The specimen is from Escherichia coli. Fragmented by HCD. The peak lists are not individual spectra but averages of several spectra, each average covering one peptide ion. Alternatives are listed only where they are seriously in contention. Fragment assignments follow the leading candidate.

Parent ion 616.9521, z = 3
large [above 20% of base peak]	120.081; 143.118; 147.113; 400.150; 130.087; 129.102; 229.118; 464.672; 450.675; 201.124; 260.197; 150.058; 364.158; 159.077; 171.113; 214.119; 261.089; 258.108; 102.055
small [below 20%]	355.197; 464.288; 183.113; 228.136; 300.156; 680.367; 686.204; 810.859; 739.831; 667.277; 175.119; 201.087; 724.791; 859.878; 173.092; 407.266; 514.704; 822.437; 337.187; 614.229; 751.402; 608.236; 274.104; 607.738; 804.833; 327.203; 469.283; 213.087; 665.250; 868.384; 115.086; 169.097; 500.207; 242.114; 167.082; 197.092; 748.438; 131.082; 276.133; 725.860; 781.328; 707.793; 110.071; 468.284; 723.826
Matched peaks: 147.113 is y1, 260.197 is y2, 407.266 is y3, 464.288 is y4, 680.367 is y6, 751.402 is y7, 822.437 is y8, 739.831 is y13^2, 868.384 is y16^2, 229.118 is b2, 300.156 is b3, 129.102 is y1-H2O, 130.087 is y1-NH3, 859.878 is y16-NH3^2, 201.124 is a2, 258.108 is int(DAA), 274.104 is int(SEG), 102.055 is E immonium, 120.081 is F immonium
Call: IDAAFQDEVAASEGFLK plus a potassium ion in place of a proton (+37.956 Da), site not determined [confident]
Protein match: Histidine-binding periplasmic protein (hisJ, P0AEU0)
Residues: 177-193
Protein's organism: Escherichia coli